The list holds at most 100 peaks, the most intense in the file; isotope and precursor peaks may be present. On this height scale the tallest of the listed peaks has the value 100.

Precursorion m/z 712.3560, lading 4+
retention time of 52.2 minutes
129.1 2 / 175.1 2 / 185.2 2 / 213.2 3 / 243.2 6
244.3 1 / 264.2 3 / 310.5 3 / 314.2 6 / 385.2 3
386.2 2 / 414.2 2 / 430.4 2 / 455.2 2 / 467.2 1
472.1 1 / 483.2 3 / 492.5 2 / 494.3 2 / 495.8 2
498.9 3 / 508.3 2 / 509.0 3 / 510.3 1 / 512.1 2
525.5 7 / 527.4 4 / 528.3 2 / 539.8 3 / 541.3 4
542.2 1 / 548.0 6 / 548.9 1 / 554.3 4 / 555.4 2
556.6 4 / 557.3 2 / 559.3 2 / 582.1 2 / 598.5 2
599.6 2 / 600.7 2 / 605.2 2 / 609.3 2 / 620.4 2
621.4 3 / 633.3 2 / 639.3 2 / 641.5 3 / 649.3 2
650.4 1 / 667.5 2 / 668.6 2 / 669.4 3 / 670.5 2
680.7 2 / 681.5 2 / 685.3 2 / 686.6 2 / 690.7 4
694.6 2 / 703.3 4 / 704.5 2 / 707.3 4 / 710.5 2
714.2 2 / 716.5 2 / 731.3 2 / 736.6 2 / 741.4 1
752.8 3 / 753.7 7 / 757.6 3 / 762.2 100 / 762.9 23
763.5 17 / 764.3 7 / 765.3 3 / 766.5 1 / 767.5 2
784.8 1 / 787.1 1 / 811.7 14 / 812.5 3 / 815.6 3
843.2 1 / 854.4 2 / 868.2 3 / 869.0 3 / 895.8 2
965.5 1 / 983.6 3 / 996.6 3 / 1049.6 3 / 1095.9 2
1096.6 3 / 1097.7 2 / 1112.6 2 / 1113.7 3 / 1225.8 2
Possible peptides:
#1 NQAASSPPETELVPSGNRDNIAAPPGTR - high
Formula: C118H192N38O44; Error: -0.2 ppm; Bond coverage: 12 of 27; Observed mass: 2845.395 Da
Ions assigned: 175.1 y1 +R, 527.4 y5, 598.5 y6 +A, 669.4 y7 +A, 762.2 y15++, 811.7 y16++ +V, 868.2 y17++ +L, 763.5 y22+++, 243.2 b2 +NQ, 314.2 b3 +A, 385.2 b4 +A, 559.3 b6 +SS, 983.6 b10, 455.2 b5-NH3, 528.3 y5 isotope

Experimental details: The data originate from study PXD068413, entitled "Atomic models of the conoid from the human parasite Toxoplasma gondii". Organism(s): Toxoplasma gondii. Cleaved with trypsin. The spectra were recorded on Orbitrap Eclipse. Expect fragment mass errors of up to 0.5 m/z.